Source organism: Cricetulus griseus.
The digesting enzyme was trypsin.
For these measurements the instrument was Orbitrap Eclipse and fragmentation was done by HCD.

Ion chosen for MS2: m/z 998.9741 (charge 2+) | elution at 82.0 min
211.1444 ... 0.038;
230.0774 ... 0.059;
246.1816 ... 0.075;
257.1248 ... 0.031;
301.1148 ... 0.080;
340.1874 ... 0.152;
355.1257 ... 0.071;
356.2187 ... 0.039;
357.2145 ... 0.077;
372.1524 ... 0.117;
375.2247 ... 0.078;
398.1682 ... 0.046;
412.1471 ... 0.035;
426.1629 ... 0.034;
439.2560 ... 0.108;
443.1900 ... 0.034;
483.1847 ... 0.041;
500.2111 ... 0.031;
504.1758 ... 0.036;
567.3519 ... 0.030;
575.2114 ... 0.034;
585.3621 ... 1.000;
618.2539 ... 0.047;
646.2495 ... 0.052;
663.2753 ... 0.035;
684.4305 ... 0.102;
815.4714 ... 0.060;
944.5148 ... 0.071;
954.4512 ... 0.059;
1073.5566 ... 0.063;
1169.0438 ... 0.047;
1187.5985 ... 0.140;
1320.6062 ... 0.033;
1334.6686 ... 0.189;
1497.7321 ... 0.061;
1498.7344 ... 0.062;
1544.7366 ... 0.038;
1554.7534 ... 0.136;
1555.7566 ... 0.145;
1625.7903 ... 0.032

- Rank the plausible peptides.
  1. AANDAGYFNEEMVPIEVK, very strong, 99%

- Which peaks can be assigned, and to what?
  y5 (585.3621); y11 (1334.6686); internal-PIE (340.1874); y13 iso1 (1555.7566); y10 (1187.5985); y13 (1554.7534); b4 (372.1524); internal-VPIE (439.2560); y6 (684.4305); internal-AND (301.1148); y3 (375.2247); y3-H2O (357.2145); y2 (246.1816); b4-NH3 (355.1257); y8 (944.5148); y9 (1073.5566); y12 iso1 (1498.7344); y12 (1497.7321); y7 (815.4714); internal-ND (230.0774); y17-H2O++ (954.4512); b7-NH3 (646.2495); b6-NH3 (483.1847); internal-PI (211.1444); internal-NEEM (504.1758); b7 (663.2753); b5 (443.1900); b5-NH3 (426.1629); y14 (1625.7903); b6 (500.2111); b3 (257.1248); y5-H2O (567.3519)

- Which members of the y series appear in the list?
  y2, y3, y5, y6, y7, y8, y9, y10, y11, y12, y13 and y14.

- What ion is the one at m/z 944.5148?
  Assignment for m/z 944.5148: y8, i.e. the last 8 residues (EMVPIEVK), charge 1+.

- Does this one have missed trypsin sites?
  Zero missed sites.